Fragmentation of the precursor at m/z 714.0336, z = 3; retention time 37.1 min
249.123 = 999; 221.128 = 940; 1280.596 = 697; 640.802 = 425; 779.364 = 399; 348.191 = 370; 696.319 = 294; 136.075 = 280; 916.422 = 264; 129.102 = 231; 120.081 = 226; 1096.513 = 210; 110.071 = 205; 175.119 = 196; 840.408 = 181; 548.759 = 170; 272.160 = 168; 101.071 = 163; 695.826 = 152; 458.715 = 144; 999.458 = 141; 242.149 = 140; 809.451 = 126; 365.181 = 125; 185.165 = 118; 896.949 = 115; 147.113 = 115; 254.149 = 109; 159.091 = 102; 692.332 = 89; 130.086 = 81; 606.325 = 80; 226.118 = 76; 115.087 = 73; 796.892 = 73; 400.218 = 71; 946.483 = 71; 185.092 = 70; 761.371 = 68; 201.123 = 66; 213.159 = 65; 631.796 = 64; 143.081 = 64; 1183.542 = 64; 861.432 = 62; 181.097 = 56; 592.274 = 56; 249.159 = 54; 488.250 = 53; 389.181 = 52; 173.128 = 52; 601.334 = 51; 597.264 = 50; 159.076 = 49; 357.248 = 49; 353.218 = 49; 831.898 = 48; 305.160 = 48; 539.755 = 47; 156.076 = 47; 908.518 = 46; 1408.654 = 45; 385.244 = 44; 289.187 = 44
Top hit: TFVLSALQPSPT[Dehydrated]HSSSNTQR
Assignment confidence: 90%
Theoretical neutral mass: 2139.0709 Da
Error: +3.8 ppm
Species: Homo sapiens
Peak annotations: b2 at 249.123, a2 at 221.128, y12 at 1280.596, y12^2+ at 640.802, y7 at 779.364, b3 at 348.191, y13-NH3^2+ at 696.319, y8 at 916.422, imm F at 120.081, y10 at 1096.513, imm H at 110.071, y1 at 175.119, y16^2+ at 840.408, y10^2+ at 548.759, int LSA at 272.160, imm Q at 101.071, y13-H2O^2+ at 695.826, y8^2+ at 458.715, y9 at 999.458, int LQ at 242.149, int PSPT[Dehydrated] at 365.181, int VL-CO at 185.165, y17^2+ at 896.949, int LSA-H2O at 254.149, y6 at 692.332, int QP at 226.118, y15^2+ at 796.892, int SALQ at 400.218, y18^2+ at 946.483, int PS at 185.092, y14^2+ at 761.371, int LS at 201.123, int VL at 213.159, y12-H2O^2+ at 631.796, y11 at 1183.542, int PT[Dehydrated] at 181.097, y11^2+ at 592.274, int LS-CO at 173.128, b6-H2O at 601.334, int SA at 159.076, y16-NH3^2+ at 831.898, y10-H2O^2+ at 539.755, y13 at 1408.654, int LSAL at 385.244

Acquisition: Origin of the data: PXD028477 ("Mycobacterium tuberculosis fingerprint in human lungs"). Organisms in this study: Homo sapiens and Mycobacterium tuberculosis H37Rv. EBC lyophilised; 35 µg protein in 5% SDS, TCEP/chloroacetamide, S-Trap trypsin digestion; nanoLC C18 50 cm, 60 min gradient, Q Exactive HF-X DDA top12 HCD; Mascot search against human and M. tuberculosis H37Rv. Sample conditions: material: exhaled breath condensate; extract: total protein, trypsin digest. Proteins were subjected to digestion with trypsin. Tandem mass spectra were obtained on Q Exactive HF-X.